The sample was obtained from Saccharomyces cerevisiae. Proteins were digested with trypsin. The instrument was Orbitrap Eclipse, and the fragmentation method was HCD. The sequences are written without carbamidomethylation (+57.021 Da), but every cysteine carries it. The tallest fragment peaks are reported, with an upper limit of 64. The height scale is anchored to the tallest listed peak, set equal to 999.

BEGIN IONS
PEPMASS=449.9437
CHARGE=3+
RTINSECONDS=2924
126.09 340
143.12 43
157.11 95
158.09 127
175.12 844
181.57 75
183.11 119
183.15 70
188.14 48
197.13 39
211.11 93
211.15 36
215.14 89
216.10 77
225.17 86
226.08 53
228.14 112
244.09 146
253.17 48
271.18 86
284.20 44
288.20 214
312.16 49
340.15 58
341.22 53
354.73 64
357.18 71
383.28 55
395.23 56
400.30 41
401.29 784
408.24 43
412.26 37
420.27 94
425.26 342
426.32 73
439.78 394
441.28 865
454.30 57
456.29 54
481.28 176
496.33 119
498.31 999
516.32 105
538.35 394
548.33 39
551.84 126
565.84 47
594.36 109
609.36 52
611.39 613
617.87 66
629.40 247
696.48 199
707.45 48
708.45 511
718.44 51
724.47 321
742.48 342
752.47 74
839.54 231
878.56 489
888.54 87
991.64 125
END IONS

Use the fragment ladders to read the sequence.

Precursor (3+) at m/z 449.9437: neutral mass 1346.809 Da.

In the y series, reading runs from the C-terminus and begins at water plus a proton (19.018):
y1 175.12: +156.10 = R
y2 288.20: +113.08 = L/I
y3 425.26: +137.06 = H
y4 538.35: +113.09 = L/I
y? 708.45: +170.10 = possibly A + V, or G + L/I
y? 878.56: +170.11 = possibly A + V, or G + L/I
y? 991.64: +113.08 = L/I
What is left from the last y ion to MH+: 356.18 = a gap of unknown composition

Take a proton (1.007) as the start and read the b series from the N-terminus:
b2 228.14: +227.13 = possibly A + R, or L/I + N, or Q + V
b3 357.18: +129.04 = E

Reading, N- to C-terminus: <gap 227.13>EL<gap 170.11><gap 170.10>LHLR (unresolved stretches are given as masses). L is written for L/I.

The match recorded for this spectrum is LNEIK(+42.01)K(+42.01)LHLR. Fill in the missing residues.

Gap 227.13 -> LN (227.127)
Gap 170.11 -> K(+42.01) (170.106)
Gap 170.10 -> K(+42.01) (170.106)
Peptide mass: 1346.803 Da (calculated).

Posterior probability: 90%
Peak labels:
175.12  y(1)
708.45  y(5)
878.56  y(6)
439.78  y(6)^2
538.35  y(4)
425.26  y(3)
126.09  immonium K(ac)-17
288.20  y(2)
158.09  y(1)-17
551.84  y(8)-18^2
991.64  y(7)
496.33  y(7)^2
228.14  b(2)
157.11  y(1)-18
211.11  b(2)-17
271.18  y(2)-17
357.18  b(3)
617.87  y(9)^2
354.73  y(5)^2
340.15  b(3)-17
454.30  internal IK(+42.01)K(+42.01)
609.36  y(9)-17^2
143.12  immonium K(ac)
408.24  y(3)-17